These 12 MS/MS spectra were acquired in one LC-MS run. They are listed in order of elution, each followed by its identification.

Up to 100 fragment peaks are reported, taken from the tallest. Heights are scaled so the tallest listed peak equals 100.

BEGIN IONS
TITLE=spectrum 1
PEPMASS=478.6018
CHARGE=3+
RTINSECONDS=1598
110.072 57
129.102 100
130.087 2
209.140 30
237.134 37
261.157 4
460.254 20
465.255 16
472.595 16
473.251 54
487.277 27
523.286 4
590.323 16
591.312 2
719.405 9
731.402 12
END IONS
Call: [-17.0265]-QKKHPTGTIAQNK
Confidence: probable, 90%
Monoisotopic mass: 1432.7787 Da | Neutral mass: 1432.784 Da | Order not shown by the fragments: Q1-H4, P5-T6, G7-I9, N12-K13
Peak labels: 261.157 -> y2 +NK, 460.254 -> y4 +AQ, 731.402 -> y7 +GTI, 465.255 -> y9^2+ +PT, 523.286 -> b10^2+, 129.102 -> y1-18, 130.087 -> y1-17, 487.277 -> b4-18, 472.595 -> precursor-18^3+, 110.072 -> immonium H

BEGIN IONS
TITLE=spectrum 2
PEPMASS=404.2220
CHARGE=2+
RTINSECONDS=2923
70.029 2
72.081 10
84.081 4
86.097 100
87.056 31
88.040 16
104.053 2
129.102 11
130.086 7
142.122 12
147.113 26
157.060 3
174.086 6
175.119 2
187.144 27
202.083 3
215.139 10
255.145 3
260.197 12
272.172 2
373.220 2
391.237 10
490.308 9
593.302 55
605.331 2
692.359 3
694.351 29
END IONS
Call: LTGYTPR
Confidence: confident, 99%
Monoisotopic mass: 806.4287 Da | Neutral mass: 806.429 Da | Order not shown by the fragments: G3-Y4
Peak labels: 175.119 -> y1 +R, 272.172 -> y2 +P, 373.220 -> y3 +T, 593.302 -> y5 +GY, 694.351 -> y6 +T, 215.139 -> b2 +LT, 255.145 -> y2-17, 187.144 -> a2, 86.097 -> immonium L/I

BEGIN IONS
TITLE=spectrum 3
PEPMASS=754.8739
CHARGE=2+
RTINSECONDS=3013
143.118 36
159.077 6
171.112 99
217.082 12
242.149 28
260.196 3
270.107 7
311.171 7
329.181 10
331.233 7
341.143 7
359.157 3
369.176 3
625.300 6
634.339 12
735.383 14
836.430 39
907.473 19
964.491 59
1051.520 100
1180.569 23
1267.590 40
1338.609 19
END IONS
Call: VAASESGATTSSEALK
Confidence: confident, 99%
Monoisotopic mass: 1507.7366 Da | Neutral mass: 1507.733 Da | Order not shown by the fragments: V1-A2, S11-E13, L15-K16
Peak labels: 260.196 -> y2 +LK, 331.233 -> y3 +A, 634.339 -> y6 +SSE, 735.383 -> y7 +T, 836.430 -> y8 +T, 907.473 -> y9 +A, 964.491 -> y10 +G, 1051.520 -> y11 +S, 1180.569 -> y12 +E, 1267.590 -> y13 +S, 171.112 -> b2 +VA, 242.149 -> b3 +A, 329.181 -> b4 +S, 625.300 -> y13-18^2+, 311.171 -> b4-18, 143.118 -> a2, 159.077 -> internal AS, 217.082 -> internal SE, 359.157 -> internal AASE

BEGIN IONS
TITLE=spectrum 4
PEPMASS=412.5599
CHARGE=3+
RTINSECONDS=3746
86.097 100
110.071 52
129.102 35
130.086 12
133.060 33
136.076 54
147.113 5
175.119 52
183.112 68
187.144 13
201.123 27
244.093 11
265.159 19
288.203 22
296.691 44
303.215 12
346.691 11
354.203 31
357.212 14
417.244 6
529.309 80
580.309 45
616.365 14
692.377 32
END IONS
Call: EVTTLYPEKR
Confidence: probable, 90%
Monoisotopic mass: 1234.6558 Da | Neutral mass: 1234.658 Da | Order not shown by the fragments: E1-L5, P7-E8
Peak labels: 175.119 -> y1 +R, 303.215 -> y2 +K, 529.309 -> y4 +PE, 265.159 -> y4^2+, 692.377 -> y5 +Y, 346.691 -> y5^2+, 201.123 -> a2, 86.097 -> immonium L/I, 136.076 -> immonium Y

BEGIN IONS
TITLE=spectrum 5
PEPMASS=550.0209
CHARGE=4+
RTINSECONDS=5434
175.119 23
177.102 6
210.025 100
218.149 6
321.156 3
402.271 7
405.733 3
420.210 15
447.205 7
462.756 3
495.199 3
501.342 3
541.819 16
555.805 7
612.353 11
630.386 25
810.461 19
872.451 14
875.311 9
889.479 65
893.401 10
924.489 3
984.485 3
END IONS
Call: HMPEYC[+57.0215]GVISVNPTTHAKR
Confidence: probable, 90%
Monoisotopic mass: 2196.0568 Da | Neutral mass: 2196.054 Da | Order not shown by the fragments: H1-E4, Y5-G7, V8-I9, S10-V11, P13-T14, T15-K18
Peak labels: 175.119 -> y1 +R, 612.353 -> y5, 810.461 -> y7 +PT, 405.733 -> y7^2+, 924.489 -> y8 +N, 462.756 -> y8^2+, 555.805 -> y10^2+ +SV, 495.199 -> b4, 875.311 -> b7 +YC[+57.0215]G

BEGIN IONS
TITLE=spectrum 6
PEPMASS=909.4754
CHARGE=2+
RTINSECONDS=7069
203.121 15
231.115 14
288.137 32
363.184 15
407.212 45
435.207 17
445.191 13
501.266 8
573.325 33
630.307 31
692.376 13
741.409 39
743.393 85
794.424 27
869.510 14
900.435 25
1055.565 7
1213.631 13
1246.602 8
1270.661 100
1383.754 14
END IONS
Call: VMGFIGGTADKPAPITDK
Confidence: confident, 99%
Monoisotopic mass: 1816.9393 Da | Neutral mass: 1816.936 Da | Order not shown by the fragments: V1-M2, G7-T8, A9-D10, P12-A13, P14-I15, T16-K18
Peak labels: 363.184 -> y3 +TDK, 573.325 -> y5 +PI, 741.409 -> y7 +PA, 869.510 -> y8 +K, 1055.565 -> y10 +AD, 1213.631 -> y12 +GT, 1270.661 -> y13 +G, 1383.754 -> y14 +I, 692.376 -> y14^2+, 794.424 -> y16^2+ +GF, 231.115 -> b2 +VM, 288.137 -> b3 +G, 435.207 -> b4 +F, 203.121 -> a2, 407.212 -> a4

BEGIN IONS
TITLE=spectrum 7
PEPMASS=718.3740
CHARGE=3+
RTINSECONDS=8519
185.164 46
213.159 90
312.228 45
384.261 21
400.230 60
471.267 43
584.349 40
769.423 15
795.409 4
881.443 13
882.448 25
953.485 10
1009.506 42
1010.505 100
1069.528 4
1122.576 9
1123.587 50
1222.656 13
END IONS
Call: AAKLPDGFGNLDANGQLAPGAR
Confidence: probable, 90%
Monoisotopic mass: 2152.1025 Da | Neutral mass: 2152.100 Da | Order not shown by the fragments: A1-L4, P5-L11, D12-N14, G15-Q16, P19-R22
Peak labels: 400.230 -> y4, 471.267 -> y5 +A, 584.349 -> y6 +L, 769.423 -> y8 +GQ, 1069.528 -> y11 +DAN, 384.261 -> b4, 953.485 -> b10-18

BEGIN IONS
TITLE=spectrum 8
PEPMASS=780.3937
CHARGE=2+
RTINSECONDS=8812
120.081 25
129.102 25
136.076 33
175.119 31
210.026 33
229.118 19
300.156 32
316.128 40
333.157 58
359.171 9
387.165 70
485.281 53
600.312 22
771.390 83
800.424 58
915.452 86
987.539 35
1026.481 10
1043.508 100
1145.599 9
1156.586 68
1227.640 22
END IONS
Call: QGFALQDSIDVNPR
Confidence: confident, 99%
Monoisotopic mass: 1558.7740 Da | Neutral mass: 1558.773 Da | Order not shown by the fragments: Q1-F3, S8-I9, V11-P13
Peak labels: 175.119 -> y1 +R, 485.281 -> y4 +VNP, 600.312 -> y5 +D, 800.424 -> y7 +SI, 915.452 -> y8 +D, 1043.508 -> y9 +Q, 1156.586 -> y10 +L, 1227.640 -> y11 +A, 333.157 -> b3 +QGF, 1026.481 -> y9-17, 316.128 -> b3-17, 387.165 -> b4-17, 771.390 -> precursor-18^2+, 229.118 -> internal ID, 120.081 -> immonium F

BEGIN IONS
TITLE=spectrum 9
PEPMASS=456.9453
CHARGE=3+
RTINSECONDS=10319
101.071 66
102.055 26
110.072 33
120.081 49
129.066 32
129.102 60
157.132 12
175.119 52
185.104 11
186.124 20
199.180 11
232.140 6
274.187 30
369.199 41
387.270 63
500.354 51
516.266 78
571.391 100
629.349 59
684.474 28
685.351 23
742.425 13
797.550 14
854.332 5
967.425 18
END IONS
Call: GAEEGKLIALIVR
Confidence: confident, 99%
Monoisotopic mass: 1367.8136 Da | Neutral mass: 1367.814 Da | Order not shown by the fragments: G1-A2, E3-L7
Peak labels: 175.119 -> y1 +R, 274.187 -> y2 +V, 387.270 -> y3 +I, 500.354 -> y4 +L, 571.391 -> y5 +A, 684.474 -> y6 +I, 129.066 -> b2 +GA, 685.351 -> b7, 101.071 -> a2, 186.124 -> internal GK, 102.055 -> immonium E

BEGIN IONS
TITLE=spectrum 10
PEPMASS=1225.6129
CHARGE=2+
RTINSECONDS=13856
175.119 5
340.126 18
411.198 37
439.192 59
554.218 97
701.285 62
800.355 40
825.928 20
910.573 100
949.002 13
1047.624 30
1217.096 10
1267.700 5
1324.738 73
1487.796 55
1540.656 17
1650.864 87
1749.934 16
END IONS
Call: [-17.0265]-QNNVDFVYYGGYHPELGLILR
Confidence: confident, 99%
Monoisotopic mass: 2449.2066 Da | Neutral mass: 2449.211 Da | Order not shown by the fragments: Q1-N3, G11-Y12, P14-L20
Peak labels: 175.119 -> y1 +R, 910.573 -> y8, 1047.624 -> y9 +H, 1267.700 -> y11 +GY, 1324.738 -> y12 +G, 1487.796 -> y13 +Y, 1650.864 -> y14 +Y, 825.928 -> y14^2+, 1749.934 -> y15 +V, 949.002 -> y16^2+ +F, 340.126 -> b3 +[-17.0265]-QNN, 439.192 -> b4 +V, 554.218 -> b5 +D, 701.285 -> b6 +F, 800.355 -> b7 +V, 1540.656 -> b13, 411.198 -> a4, 1217.096 -> precursor-17^2+

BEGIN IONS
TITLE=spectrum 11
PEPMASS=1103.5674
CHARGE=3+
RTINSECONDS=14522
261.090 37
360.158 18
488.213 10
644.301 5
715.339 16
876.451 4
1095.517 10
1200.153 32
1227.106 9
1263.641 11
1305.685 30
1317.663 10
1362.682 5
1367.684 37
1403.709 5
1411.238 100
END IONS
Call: MEVQPNPNPPYRPTVLLVDDEESILSSLR
Confidence: probable, 90%
Monoisotopic mass: 3307.6758 Da | Neutral mass: 3307.680 Da | Order not shown by the fragments: M1-E2, P5-N6, P7-N8, P9-L17, V18-I24, L25-R29
Peak labels: 1362.682 -> y12, 1200.153 -> y21^2+, 1305.685 -> y23^2+ +PN, 1411.238 -> y25^2+ +PN, 261.090 -> b2 +ME, 360.158 -> b3 +V, 488.213 -> b4 +Q, 1367.684 -> b24^2+

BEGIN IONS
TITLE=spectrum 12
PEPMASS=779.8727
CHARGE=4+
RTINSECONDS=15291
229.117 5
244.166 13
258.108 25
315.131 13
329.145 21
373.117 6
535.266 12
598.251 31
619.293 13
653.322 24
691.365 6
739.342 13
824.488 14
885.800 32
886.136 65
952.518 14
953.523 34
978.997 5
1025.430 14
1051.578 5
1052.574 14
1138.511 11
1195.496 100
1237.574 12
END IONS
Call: HALETTPC[+57.0215]DLVILDVMLPDEDGFSLC[+57.0215]R
Confidence: probable, 90%
Monoisotopic mass: 3115.4664 Da | Neutral mass: 3115.462 Da | Order not shown by the fragments: H1-T6, P7-D9, I12-L17, P18-D21, G22-F23, S24-R27
Peak labels: 535.266 -> y4, 739.342 -> y6 +GF, 1195.496 -> y10, 598.251 -> y10^2+, 653.322 -> b6, 1025.430 -> b9 +PC[+57.0215]D, 1138.511 -> b10 +L, 1237.574 -> b11 +V, 619.293 -> b11^2+, 229.117 -> internal DL, 373.117 -> internal PC[+57.0215]D

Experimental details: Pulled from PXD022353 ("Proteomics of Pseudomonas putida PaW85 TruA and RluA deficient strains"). Sample origin: Pseudomonas putida KT2440. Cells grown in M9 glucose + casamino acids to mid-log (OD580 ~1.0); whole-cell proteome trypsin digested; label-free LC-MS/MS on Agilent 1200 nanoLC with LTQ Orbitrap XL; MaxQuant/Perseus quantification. Recorded for this sample: strain: PaW85 (KT2440 isogenic); material: whole cells; genotype: wild type; medium: M9 glucose + casamino acids; time: mid-log phase. Enzymatic digestion was performed using trypsin. Mass spectrometer used: LTQ Orbitrap XL.